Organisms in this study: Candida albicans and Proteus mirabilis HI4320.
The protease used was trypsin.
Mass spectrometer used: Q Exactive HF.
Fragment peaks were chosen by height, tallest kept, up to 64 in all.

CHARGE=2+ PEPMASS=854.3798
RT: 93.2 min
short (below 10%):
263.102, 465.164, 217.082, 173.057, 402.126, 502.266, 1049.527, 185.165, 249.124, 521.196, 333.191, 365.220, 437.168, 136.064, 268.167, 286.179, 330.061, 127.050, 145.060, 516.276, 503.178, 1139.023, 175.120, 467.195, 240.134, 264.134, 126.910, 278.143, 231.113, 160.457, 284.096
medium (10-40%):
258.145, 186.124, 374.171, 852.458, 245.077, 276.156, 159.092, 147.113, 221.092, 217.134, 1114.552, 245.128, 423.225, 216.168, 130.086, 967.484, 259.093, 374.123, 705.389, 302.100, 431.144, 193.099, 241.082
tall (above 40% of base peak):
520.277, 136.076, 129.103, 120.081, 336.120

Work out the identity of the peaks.
y1 +K 147.11
y2 +E 276.16
y3 +F 423.23
y4 +P 520.28
y6 +GK 705.39
y7 +F 852.46
y8 +D 967.48
y9 +F 1114.55
b2 +YG 221.09
b3 +D 336.12
b4 +E 465.16
y1-H2O 129.10
y1-NH3 130.09
y2-H2O 258.15
y4-H2O 502.27
a2 193.10
a4 437.17
internal GD-CO 145.06
internal GD 173.06
internal GK 186.12
internal DE-CO 217.08
internal PF-CO 217.13
internal EE-H2O 241.08
internal DE 245.08
internal PF 245.13
internal EE 259.09
internal FD 263.10
internal GDE 302.10
internal FGK 333.19
internal DEE 374.12
internal PFE 374.17
internal GDEE 431.14
internal FDFG 467.20
immonium F 120.08
immonium Y 136.08

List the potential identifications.
YGDEEFDFGKPFEK (prob. 99%)

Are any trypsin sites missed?
No.

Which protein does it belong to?
Lysine--tRNA ligase (lysS, B4F0M6, Proteus mirabilis), residues 312 to 325.

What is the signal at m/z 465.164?
Assignment for m/z 465.164: b4, i.e. the first 4 residues (YGDE), charge 1+.

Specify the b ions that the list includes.
b2, b3 and b4.